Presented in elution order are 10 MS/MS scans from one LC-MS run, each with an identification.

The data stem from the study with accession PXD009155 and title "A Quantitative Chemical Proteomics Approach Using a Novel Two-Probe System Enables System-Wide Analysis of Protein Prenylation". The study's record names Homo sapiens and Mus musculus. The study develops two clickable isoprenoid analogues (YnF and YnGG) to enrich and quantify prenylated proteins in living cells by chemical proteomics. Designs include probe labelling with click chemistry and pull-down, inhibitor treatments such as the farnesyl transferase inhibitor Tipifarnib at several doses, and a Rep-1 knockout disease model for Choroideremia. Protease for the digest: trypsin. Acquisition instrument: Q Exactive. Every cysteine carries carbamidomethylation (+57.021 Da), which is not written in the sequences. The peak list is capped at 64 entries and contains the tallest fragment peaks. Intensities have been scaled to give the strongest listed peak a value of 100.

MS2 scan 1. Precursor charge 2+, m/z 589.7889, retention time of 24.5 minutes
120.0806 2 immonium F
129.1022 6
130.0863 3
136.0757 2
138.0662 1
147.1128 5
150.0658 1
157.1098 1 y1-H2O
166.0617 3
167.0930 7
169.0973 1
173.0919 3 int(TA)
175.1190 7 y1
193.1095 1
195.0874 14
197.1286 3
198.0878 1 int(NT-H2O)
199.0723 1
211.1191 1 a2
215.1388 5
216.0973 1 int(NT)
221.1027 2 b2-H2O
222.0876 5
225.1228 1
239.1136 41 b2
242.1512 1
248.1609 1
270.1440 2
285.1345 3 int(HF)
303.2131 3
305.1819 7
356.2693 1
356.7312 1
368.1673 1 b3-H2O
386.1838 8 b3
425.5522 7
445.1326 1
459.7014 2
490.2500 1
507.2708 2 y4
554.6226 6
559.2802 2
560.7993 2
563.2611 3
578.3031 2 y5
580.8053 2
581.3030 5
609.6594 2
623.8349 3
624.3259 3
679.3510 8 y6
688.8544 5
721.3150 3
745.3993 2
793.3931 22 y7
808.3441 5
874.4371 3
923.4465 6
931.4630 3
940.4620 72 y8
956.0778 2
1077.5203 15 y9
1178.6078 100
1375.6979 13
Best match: THFNTAQGFR
Confidence: 99%
Precursor mass error: +0.3 ppm | Explained intensity: 43% | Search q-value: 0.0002 | Protein match: 2'-5'-oligoadenylate synthase 1 (OAS1, P00973) | Observed mass: 1177.563 Da | Order not fixed by the main ion series: Q7-F9

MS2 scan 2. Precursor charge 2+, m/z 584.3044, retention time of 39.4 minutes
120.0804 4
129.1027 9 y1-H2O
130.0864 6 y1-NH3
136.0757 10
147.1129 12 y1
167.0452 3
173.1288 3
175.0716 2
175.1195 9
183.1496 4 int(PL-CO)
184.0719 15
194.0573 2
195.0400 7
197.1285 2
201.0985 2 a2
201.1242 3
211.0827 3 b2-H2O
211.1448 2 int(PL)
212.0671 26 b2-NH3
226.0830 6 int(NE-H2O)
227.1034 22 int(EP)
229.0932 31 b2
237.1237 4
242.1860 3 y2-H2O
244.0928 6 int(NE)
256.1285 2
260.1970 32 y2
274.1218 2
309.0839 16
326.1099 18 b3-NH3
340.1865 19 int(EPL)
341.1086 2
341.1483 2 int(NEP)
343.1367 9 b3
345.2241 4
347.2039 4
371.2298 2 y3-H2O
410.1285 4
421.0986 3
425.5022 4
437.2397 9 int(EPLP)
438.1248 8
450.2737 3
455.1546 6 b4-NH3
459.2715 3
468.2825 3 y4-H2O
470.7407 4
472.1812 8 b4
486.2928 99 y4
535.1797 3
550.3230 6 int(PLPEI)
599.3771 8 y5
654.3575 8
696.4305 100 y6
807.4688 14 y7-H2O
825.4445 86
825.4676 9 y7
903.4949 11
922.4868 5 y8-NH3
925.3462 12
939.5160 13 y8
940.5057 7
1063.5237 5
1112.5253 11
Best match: NNNEPLPEIK
Confidence: 99%
Precursor mass error: +0.9 ppm | Explained intensity: 65% | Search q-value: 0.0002 | Protein match: X-linked retinitis pigmentosa GTPase regulator (RPGR, Q92834) | Observed mass: 1166.594 Da | Order not fixed by the main ion series: P7-E8

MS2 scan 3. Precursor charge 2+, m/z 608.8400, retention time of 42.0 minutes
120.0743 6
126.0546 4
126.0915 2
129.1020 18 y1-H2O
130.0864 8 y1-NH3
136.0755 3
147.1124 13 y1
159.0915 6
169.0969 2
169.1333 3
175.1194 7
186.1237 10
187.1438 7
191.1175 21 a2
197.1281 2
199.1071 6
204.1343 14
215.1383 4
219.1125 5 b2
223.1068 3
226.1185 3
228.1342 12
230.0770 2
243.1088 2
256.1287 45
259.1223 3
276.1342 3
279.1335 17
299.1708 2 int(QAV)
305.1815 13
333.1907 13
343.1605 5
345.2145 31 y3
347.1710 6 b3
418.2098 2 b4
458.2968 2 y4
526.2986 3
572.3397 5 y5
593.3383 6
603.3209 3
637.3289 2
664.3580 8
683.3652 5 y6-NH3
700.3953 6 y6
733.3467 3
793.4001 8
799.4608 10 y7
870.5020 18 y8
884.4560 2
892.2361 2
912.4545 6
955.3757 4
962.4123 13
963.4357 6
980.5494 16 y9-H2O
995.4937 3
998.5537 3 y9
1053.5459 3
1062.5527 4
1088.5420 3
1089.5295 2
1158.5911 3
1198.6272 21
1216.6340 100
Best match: AFQAVQNLPTK
Confidence: 99%
Precursor mass error: +3.5 ppm | Explained intensity: 30% | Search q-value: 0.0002 | Protein match: Rho GTPase-activating protein 18 (ARHGAP18, Q8N392) | Observed mass: 1215.665 Da | Order not fixed by the main ion series: A1-F2, P9-T10

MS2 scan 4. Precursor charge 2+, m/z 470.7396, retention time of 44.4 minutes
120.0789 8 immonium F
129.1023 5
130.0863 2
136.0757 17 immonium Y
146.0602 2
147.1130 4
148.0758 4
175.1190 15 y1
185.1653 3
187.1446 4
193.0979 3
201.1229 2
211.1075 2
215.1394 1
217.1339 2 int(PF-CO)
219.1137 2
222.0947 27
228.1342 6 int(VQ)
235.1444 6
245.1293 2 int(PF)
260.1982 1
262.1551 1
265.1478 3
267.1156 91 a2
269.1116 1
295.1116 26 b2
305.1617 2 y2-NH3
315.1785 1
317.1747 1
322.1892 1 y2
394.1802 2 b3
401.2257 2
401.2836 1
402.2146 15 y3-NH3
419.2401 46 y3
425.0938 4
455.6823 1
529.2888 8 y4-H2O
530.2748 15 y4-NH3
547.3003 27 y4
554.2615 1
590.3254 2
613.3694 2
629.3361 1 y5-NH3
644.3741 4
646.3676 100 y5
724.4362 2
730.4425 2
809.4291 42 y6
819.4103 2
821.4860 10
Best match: MYVQPFR
Confidence: 99%
Precursor mass error: +1.1 ppm | Explained intensity: 80% | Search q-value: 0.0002 | Protein match: Ras-related protein Rab-39A (RAB39A, Q14964) | Observed mass: 939.465 Da | Order not fixed by the main ion series: none

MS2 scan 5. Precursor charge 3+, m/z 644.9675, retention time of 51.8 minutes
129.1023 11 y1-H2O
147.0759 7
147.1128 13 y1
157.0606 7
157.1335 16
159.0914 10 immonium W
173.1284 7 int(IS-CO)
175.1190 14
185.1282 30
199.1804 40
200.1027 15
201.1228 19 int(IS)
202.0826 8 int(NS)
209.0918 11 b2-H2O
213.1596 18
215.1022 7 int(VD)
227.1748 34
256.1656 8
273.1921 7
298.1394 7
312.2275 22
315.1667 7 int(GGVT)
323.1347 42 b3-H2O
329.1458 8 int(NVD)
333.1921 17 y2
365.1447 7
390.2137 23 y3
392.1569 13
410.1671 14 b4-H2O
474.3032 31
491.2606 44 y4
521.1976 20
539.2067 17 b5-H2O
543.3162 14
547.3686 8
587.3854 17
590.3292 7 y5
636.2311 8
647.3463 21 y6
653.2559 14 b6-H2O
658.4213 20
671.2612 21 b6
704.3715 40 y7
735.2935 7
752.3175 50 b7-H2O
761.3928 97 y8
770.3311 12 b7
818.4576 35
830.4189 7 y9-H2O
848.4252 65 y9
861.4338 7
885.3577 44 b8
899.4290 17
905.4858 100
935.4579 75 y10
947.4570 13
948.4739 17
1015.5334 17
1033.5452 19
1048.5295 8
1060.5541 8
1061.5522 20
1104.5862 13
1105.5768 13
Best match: EPNSENVDISSGGGVTGWK
Confidence: 99%
Precursor mass error: -2.8 ppm | Explained intensity: 52% | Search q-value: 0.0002 | Observed mass: 1931.881 Da | Order not fixed by the main ion series: E1-N6

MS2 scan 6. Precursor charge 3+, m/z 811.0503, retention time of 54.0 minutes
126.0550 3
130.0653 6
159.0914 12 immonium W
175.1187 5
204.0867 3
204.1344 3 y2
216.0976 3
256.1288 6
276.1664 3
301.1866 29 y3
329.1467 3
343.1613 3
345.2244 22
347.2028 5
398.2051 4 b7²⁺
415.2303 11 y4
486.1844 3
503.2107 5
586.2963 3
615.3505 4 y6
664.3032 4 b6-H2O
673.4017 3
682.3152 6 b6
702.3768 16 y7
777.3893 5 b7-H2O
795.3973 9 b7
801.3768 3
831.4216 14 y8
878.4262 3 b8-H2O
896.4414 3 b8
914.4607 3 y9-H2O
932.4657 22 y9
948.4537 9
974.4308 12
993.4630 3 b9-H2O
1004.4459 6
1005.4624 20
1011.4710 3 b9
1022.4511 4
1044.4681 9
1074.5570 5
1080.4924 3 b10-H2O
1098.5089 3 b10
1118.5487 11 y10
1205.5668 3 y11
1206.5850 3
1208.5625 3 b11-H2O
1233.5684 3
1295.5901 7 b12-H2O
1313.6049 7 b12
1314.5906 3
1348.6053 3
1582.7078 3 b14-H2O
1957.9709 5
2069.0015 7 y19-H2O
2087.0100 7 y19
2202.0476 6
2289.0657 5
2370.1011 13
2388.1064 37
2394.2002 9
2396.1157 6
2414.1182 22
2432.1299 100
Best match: ESQSHLLTDSQSWTESSINPGK
Confidence: 99%
Precursor mass error: -0.3 ppm | Explained intensity: 37% | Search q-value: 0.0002 | Protein match: Palmitoyltransferase ZDHHC2 (ZDHHC2, Q9UIJ5) | Observed mass: 2430.129 Da | Order not fixed by the main ion series: E1-Q3, S4-L6, S17-I18, G21-K22

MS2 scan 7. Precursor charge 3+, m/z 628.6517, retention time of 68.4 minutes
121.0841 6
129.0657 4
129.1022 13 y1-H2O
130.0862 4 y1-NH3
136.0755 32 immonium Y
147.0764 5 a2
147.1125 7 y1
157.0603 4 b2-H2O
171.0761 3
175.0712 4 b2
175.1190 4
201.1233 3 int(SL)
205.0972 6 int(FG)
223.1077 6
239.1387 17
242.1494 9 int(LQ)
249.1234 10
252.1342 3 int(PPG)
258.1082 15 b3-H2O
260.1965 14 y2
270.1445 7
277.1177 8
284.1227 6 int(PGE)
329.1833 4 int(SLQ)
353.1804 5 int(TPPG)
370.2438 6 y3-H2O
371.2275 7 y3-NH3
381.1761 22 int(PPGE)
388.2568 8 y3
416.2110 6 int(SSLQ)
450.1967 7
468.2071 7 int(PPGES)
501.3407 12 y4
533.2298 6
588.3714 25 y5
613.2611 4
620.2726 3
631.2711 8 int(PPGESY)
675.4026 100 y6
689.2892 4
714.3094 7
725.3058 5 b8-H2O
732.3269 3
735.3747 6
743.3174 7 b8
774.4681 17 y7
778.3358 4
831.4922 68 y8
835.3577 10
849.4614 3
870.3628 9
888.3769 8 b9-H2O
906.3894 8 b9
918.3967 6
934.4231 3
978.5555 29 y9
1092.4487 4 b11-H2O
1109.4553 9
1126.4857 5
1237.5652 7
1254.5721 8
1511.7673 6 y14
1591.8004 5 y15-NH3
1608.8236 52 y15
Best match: SSTPPGESYFGVSSLQLK
Confidence: 99%
Precursor mass error: +1.1 ppm | Explained intensity: 76% | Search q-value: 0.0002 | Protein match: Serine/arginine repetitive matrix protein 2 (SRRM2, Q9UQ35) | Observed mass: 1882.933 Da | Order not fixed by the main ion series: P5-S8

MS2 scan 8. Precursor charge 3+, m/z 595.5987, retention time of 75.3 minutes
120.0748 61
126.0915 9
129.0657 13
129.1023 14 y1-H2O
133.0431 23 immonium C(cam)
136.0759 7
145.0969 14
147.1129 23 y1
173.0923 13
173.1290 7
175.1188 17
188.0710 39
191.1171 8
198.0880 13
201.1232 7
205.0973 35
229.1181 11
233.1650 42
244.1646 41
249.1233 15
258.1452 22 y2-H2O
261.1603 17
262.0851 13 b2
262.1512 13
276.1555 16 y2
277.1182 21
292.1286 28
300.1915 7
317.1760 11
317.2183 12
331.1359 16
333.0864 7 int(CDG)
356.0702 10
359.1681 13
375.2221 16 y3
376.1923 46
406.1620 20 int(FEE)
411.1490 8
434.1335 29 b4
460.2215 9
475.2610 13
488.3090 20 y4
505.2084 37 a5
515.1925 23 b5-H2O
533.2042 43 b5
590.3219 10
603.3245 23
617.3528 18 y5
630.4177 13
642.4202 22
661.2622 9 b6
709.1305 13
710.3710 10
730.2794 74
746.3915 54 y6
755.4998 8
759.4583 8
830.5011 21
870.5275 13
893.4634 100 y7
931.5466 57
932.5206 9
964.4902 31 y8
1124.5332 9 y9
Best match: TCDGVQCAFEELVEK
Confidence: 99%
Precursor mass error: -0.8 ppm | Explained intensity: 38% | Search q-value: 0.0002 | Observed mass: 1783.774 Da | Order not fixed by the main ion series: T1-C2, D3-G4

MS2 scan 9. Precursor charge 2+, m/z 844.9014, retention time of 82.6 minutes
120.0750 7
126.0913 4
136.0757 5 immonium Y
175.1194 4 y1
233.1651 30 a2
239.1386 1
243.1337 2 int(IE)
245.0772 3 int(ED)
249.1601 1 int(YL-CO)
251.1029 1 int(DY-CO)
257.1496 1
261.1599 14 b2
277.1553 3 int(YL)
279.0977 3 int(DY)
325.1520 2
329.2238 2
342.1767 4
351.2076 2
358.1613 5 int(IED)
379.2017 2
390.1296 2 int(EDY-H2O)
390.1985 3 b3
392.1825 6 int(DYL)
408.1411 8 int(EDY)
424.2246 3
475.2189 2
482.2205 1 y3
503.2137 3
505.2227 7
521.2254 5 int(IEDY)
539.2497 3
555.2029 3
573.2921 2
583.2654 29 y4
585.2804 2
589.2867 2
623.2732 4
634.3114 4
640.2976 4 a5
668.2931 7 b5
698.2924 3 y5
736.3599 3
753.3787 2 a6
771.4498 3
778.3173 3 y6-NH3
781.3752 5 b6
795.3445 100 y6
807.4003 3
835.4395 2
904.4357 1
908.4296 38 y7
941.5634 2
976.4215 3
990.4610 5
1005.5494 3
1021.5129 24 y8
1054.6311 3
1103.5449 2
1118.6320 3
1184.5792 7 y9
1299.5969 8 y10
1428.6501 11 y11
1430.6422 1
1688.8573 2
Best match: FIEDYLLPDTCFR
Confidence: 99%
Precursor mass error: -2.0 ppm | Explained intensity: 78% | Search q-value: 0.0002 | Protein match: 2'-5'-oligoadenylate synthase 1 (OAS1, P00973) | Observed mass: 1687.788 Da | Order not fixed by the main ion series: F1-I2, C11-F12

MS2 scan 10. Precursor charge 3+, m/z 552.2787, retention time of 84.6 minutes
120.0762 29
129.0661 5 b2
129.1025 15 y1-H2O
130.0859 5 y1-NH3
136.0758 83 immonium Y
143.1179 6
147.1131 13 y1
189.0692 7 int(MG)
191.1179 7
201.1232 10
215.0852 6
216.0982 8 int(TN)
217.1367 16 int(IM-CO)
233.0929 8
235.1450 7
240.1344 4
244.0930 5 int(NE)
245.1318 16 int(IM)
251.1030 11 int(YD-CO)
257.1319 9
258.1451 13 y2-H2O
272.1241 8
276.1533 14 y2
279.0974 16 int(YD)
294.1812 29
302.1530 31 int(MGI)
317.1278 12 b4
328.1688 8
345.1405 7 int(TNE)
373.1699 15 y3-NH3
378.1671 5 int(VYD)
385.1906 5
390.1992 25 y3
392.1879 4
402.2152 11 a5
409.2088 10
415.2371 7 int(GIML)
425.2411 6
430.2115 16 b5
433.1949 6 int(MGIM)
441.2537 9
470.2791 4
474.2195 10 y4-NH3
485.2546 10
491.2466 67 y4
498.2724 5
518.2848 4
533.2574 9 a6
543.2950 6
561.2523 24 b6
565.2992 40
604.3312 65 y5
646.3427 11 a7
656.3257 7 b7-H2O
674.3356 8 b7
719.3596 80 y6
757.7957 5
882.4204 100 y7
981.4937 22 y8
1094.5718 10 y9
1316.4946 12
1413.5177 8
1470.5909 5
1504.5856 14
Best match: GAMGIMLVYDITNEK
Confidence: 99%
Precursor mass error: +2.2 ppm | Explained intensity: 74% | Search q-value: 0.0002 | Observed mass: 1653.814 Da | Order not fixed by the main ion series: G1-A2, M3-G4